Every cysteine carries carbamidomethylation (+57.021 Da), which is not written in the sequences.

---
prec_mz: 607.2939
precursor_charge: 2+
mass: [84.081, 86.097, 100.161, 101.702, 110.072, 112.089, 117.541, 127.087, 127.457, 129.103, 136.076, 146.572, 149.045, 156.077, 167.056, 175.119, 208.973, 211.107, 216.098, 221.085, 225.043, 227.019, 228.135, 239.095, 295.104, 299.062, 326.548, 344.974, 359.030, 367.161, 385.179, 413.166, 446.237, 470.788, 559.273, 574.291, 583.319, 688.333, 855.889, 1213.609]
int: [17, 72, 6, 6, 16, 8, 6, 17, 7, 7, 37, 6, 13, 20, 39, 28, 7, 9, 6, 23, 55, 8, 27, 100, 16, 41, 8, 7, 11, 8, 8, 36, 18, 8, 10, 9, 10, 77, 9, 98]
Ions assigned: 175.119 is y1 +R, 446.237 is y4 +GVD, 574.291 is y5 +Q, 688.333 is y6 +N, 413.166 is b4, 86.097 is imm. L/I
Leading candidate: [Gln->pyro-Glu]-QSVDINQGVDR (confident, 98%)
Precursor error: -0.2 ppm
Intensity explained: 26%
Cleavages seen: 5 of 10
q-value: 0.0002

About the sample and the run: Taxonomy: Pseudomonas aeruginosa BWHPSA046. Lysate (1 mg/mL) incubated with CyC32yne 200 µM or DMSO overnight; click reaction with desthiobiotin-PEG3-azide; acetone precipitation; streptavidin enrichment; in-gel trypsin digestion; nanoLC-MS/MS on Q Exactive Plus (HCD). Recorded for this sample: strain: PAO1; material: total cell lysate; extract: streptavidin enrichment of desthiobiotin-clicked proteins. Digestion: trypsin. The measurements were made on Q Exactive Plus. The peak lists were processed by MaxQuant, which moves fragments of known charge to their 1+ m/z.